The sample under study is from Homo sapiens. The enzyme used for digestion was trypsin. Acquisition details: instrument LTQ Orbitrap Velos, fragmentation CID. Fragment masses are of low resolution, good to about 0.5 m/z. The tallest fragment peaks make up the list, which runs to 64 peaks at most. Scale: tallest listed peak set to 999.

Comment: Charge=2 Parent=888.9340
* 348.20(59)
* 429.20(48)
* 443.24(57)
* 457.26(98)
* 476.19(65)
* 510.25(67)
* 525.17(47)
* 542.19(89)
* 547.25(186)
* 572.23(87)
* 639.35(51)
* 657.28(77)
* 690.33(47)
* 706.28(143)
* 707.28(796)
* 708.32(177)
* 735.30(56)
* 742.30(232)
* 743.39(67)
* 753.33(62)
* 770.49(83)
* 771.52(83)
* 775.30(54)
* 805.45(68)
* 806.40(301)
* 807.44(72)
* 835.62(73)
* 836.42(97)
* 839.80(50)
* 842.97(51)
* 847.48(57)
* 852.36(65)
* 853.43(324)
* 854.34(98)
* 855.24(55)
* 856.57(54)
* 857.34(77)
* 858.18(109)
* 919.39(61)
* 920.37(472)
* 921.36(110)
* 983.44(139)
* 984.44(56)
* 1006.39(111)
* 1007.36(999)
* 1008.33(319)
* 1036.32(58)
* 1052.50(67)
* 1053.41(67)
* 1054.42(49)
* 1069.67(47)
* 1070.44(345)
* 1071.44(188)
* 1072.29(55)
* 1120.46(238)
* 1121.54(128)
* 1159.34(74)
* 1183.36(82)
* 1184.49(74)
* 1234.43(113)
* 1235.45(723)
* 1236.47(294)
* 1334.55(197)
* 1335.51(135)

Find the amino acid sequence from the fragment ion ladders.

The precursor's neutral mass is 1775.853 Da, given m/z 888.9340 and charge 2+.

The y ladder begins at 19.018 (water plus a proton) and is read from the C-terminus:
y(n) 348.20: +329.18 = a gap that this step does not resolve
y(n) 476.19: +127.99 = K/Q
y(n) 547.25: +71.06 = A
y(n) 707.28: +160.03 = C(+57.02)
y(n) 806.40: +99.12 = V
y(n) 920.37: +113.97 = N
y(n) 1007.36: +86.99 = S
y(n) 1120.46: +113.10 = L/I
y(n) 1235.45: +114.99 = D
y(n) 1334.55: +99.10 = V
Beyond the last y ion, up to the whole peptide (MH+): 442.31 = a gap that this step does not resolve

b ladder, read from the N-terminal end, beginning with a proton (1.007):
b(n) 443.24: +442.23 = a gap that this step does not resolve
b(n) 542.19: +98.95 = V
b(n) 657.28: +115.09 = D
b(n) 857.34: +200.06 = possibly A + E, or L/I + S, or T + V (order not shown)
b(n) 1070.44: +213.10 = possibly G + R, or N + V (order not shown)

That gives [442.23 Da]VDLSNVC(cam)A(K/Q)[329.18 Da]; these steps do not settle the rest. Mass does not tell L from I, so L stands for either.

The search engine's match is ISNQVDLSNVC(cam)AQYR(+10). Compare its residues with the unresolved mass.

442.23 Da is ISNQ, whose residues add up to 442.218.
329.18 Da is YR(+10), whose residues add up to 329.173.
Peptide mass: 1775.850 Da (calculated).

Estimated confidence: firm
Assignments: 348.20 = y2, 476.19 = y3, 547.25 = y4, 707.28 = y5, 806.40 = y6, 920.37 = y7, 1007.36 = y8, 1120.46 = y9, 1235.45 = y10, 1334.55 = y11, 443.24 = b4, 542.19 = b5, 657.28 = b6, 857.34 = b8, 1070.44 = b10, 525.17 = b5-NH3, 639.35 = b6-H2O, 753.33 = b7-NH3, 1052.50 = b10-H2O, 1053.41 = b10-NH3, 742.30 = a7, 708.32 = y5 13C, 807.44 = y6 13C, 921.36 = y7 13C, 1008.33 = y8 13C, 1054.42 = b10-NH3 13C, 1071.44 = b10 13C, 1121.54 = y9 13C, 1236.47 = y10 13C, 1335.51 = y11 13C